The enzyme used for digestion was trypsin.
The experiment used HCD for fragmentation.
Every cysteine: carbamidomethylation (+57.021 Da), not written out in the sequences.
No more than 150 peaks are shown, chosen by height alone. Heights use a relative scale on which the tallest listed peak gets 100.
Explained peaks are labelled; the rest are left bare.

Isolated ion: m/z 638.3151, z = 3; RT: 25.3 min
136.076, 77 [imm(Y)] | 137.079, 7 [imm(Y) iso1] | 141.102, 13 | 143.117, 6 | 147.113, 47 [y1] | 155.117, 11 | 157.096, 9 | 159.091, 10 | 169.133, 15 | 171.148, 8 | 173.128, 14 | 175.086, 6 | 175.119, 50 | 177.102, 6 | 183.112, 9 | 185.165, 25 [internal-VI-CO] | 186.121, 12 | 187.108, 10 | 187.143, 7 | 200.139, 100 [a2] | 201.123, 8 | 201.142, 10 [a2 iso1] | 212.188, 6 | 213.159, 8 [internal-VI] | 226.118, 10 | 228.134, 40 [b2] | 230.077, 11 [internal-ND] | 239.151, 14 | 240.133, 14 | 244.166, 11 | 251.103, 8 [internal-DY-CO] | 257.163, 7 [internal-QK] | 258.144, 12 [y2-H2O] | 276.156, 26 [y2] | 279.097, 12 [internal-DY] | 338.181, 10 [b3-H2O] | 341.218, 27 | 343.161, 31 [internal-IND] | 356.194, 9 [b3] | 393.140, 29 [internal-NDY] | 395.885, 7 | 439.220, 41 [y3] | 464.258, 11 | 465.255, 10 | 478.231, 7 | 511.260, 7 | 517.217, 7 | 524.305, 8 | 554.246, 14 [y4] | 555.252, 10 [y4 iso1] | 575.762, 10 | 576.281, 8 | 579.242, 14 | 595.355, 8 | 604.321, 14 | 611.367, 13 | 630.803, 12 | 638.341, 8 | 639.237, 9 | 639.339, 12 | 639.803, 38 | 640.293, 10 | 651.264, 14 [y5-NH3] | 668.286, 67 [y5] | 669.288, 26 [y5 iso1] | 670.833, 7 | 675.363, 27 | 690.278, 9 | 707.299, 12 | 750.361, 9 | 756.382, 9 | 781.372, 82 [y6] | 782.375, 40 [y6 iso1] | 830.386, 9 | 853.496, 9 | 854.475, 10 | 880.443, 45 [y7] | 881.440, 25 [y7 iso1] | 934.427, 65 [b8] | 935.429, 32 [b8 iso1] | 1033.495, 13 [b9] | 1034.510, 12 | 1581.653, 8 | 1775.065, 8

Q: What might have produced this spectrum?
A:
  NIQKGDYDVVINDYEK	very strong, 99%

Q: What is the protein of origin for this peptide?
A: Exocyst complex component 2 (EXOC2, Q96KP1), residues 293 to 308.

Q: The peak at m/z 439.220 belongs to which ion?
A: Ion y3 is the peak at m/z 439.220: the last 3 residues (YEK), charge 1+.